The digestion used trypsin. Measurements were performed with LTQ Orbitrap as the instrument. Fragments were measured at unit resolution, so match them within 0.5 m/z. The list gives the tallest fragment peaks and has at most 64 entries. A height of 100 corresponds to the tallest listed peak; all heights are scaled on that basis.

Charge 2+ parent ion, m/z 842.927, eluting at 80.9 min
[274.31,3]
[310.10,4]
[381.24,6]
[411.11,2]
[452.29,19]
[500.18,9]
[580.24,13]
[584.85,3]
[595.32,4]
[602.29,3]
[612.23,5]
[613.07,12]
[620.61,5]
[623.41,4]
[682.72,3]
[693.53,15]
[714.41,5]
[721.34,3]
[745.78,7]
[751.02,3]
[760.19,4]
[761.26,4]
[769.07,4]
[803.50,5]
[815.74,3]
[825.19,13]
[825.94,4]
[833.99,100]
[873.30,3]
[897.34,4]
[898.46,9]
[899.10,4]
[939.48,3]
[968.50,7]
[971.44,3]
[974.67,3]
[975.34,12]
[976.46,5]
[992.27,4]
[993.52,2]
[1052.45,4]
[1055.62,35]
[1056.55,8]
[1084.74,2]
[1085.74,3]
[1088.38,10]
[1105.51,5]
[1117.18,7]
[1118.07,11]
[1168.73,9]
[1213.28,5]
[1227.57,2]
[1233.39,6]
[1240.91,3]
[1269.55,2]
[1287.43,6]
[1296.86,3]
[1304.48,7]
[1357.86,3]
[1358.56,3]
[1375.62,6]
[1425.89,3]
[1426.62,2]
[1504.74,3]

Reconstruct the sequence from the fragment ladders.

Given a precursor m/z of 842.927 and a charge of 2+, the neutral mass equals 1683.839 Da.

Reading the y ions from the C-terminus, with water plus a proton (19.018) as the start:
y2 310.10: +291.08 = a gap (could be C(+57.02) + M, or K/Q + Y, in either order)
y3 381.24: +71.14 = A
y4 452.29: +71.05 = A
y5 580.24: +127.95 = K/Q
y6 693.53: +113.29 = L/I
y8 968.50: +274.97 = a gap (could be C(+57.02) + D, or F + K/Q, or K/Q + M(+15.99), in either order)
y9 1055.62: +87.12 = S
y10 1168.73: +113.11 = L/I
y11 1296.86: +128.13 = K/Q
y12 1425.89: +129.03 = E
Subtract the last y ion from the whole peptide (MH+): 258.96 = a gap (could be C(+57.02) + V, or K/Q + M, in either order)

From a start of one proton (1.007), the b ions read from the N-terminal end:
b 992.27: +991.26 = a gap, not read here
b 1105.51: +113.24 = L/I
b 1233.39: +127.88 = K/Q
b 1304.48: +71.09 = A
b 1375.62: +71.14 = A
b 1504.74: +129.12 = E
From the last b ion to the whole peptide (MH+ - H2O): 162.10 = a gap, not read here

Putting the steps together: [258.96 Da]E(K/Q)LS[274.97 Da]L(K/Q)AAE[162.10 Da]. This is not a full sequence. Any L could be I.

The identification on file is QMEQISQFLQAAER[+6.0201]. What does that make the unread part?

- QM: calculated 259.099, observed 258.96
- QF: calculated 275.127, observed 274.97
- R[+6.0201]: calculated 162.121, observed 162.10
Calculated mass 1683.835 Da; observed 1683.839 Da.

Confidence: confident
Peak annotations: y2 = 310.10, y3 = 381.24, y4 = 452.29, y5 = 580.24, y6 = 693.53, y8 = 968.50, y9 = 1055.62, y10 = 1168.73, y10++ = 584.85, y11 = 1296.86, y12 = 1425.89, b8 = 992.27, b9 = 1105.51, b10 = 1233.39, b11 = 1304.48, b12 = 1375.62, b13 = 1504.74, b4-NH3 = 500.18, b5-H2O = 612.23, b5-NH3 = 613.07, b8-NH3 = 975.34, b9-NH3 = 1088.38, b11-NH3 = 1287.43, b12-NH3 = 1358.56, a5 = 602.29, precursor-H2O++ = 833.99, b8-NH3 isotope = 976.46, y9 isotope = 1056.55